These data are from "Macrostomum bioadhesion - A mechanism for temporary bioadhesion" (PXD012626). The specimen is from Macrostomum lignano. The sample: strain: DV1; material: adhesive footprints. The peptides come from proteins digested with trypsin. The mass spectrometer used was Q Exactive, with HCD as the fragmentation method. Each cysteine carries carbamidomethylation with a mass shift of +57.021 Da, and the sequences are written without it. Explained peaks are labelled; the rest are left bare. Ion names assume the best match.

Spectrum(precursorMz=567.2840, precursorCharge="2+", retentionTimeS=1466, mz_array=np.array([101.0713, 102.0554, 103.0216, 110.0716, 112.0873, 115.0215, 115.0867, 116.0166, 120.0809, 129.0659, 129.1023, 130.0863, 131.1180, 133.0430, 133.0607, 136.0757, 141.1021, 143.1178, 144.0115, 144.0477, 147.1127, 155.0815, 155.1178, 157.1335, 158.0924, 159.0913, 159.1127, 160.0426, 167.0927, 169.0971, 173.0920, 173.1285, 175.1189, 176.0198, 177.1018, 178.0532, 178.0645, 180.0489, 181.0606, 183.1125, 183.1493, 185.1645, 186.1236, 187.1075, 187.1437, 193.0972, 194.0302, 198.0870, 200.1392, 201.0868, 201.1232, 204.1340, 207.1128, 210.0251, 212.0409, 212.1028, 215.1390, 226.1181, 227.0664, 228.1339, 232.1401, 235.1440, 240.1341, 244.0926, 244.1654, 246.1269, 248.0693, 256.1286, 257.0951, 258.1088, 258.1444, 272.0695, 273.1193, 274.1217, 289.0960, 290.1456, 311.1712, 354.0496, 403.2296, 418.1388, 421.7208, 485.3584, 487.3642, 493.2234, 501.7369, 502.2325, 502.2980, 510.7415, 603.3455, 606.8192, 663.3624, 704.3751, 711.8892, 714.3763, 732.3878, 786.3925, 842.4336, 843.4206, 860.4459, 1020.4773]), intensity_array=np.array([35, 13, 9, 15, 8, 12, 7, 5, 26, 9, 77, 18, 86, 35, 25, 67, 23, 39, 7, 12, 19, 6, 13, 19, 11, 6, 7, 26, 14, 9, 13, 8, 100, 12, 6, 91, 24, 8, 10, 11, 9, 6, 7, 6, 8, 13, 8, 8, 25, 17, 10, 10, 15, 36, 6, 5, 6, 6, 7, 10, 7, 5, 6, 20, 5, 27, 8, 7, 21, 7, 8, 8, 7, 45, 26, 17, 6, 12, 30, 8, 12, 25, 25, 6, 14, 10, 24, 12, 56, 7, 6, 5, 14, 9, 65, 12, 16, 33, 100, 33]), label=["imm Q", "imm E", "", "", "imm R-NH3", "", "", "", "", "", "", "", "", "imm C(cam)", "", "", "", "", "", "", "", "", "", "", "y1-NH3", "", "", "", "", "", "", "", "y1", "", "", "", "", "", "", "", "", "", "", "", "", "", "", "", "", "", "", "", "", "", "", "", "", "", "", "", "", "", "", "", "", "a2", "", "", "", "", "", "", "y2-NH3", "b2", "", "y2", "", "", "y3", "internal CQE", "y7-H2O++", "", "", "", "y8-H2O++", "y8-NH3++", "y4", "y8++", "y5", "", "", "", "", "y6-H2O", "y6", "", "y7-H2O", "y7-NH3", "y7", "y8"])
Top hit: ICQETVIDR
ID confidence: 0.99
Mods: only the fixed ones
Molecular formula: C46H80N14O17S
Monoisotopic mass: 1132.5547 Da
Error: -1.1 ppm
Matched intensity: 38%
Bonds covered: 8 of 8
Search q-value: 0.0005
Order taken from the database: none